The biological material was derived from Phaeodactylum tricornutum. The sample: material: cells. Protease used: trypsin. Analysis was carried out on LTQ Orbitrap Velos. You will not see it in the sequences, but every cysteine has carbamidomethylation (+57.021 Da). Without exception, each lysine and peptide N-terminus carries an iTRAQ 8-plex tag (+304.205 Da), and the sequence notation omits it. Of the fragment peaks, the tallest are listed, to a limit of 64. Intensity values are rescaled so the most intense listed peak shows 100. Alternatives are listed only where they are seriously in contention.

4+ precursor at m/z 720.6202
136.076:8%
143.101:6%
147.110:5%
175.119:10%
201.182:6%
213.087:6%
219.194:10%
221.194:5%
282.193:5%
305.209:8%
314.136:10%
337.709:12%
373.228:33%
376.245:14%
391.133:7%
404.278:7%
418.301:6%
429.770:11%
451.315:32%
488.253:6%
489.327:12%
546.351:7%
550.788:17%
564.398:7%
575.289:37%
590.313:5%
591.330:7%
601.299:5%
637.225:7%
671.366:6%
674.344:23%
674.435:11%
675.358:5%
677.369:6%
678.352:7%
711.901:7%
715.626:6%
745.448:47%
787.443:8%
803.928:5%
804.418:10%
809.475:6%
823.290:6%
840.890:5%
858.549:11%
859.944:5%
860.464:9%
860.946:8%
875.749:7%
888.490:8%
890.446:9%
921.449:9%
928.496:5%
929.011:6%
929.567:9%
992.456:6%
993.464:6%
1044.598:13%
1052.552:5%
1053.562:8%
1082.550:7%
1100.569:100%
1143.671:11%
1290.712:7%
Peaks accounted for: y1 +R 175.119, y4 +NQA 488.253, y5 +S 575.289, y7 +LV 787.443, y8 +T 888.490, y10 +PD 1100.569, y10^2 550.788, b1 +A 376.245, b2 +L 489.327, b3 +G 546.351, b5 +QA 745.448, b6 +L 858.549, b7 +A 929.567, b8 +D 1044.598, b9 +V 1143.671, b10 +M(ox) 1290.712, y10-H2O 1082.550, int PD 213.087, int PDT 314.136
Candidate peptides:
  ALGQALADVM(ox)DM(ox)QVPDTLVSNQAR (99%)
Mods: oxidation on M10 and oxidation on M12; Mass error: +1.6 ppm; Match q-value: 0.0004; Measured neutral mass: 2878.452 Da